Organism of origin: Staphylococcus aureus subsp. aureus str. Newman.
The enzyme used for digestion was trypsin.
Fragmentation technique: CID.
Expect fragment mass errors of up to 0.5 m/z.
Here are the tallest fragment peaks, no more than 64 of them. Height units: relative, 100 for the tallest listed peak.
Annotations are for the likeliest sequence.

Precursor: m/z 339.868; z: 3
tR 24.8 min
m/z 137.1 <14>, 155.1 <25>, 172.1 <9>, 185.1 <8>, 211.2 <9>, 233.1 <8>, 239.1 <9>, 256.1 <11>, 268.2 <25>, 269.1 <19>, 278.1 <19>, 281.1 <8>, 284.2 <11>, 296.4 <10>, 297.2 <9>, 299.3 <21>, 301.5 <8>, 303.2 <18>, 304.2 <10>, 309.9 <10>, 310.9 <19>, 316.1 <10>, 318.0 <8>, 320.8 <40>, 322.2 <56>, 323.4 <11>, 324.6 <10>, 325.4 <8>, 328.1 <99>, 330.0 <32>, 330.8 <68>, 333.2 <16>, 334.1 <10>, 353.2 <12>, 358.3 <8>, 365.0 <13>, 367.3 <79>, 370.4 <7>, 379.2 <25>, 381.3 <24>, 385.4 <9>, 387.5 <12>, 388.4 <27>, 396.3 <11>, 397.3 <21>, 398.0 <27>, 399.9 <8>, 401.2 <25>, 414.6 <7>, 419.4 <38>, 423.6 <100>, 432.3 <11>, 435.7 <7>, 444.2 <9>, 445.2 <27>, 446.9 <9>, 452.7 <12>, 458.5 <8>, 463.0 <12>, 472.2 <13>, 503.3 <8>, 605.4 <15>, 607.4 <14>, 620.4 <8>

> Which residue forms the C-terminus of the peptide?
K (lysine).

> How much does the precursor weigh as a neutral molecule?
Evaluating 3 × (m/z − 1.00728) gives 1016.582 Da.

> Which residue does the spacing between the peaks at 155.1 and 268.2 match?
gap=113.1; residue=leucine or isoleucine (L/I); residue mass=113.1

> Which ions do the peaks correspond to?
y_1 155.1, y_2 268.2, y_3 381.3, y_6^2 388.4, y_7^2 423.6, b_2 172.1, b_4 379.2, b_8^2 432.3, y_1-18 137.1

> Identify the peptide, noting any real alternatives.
{"GNAK[Label:13C(6)15N(2)]EELLK[Label:13C(6)15N(2)]": 0.99}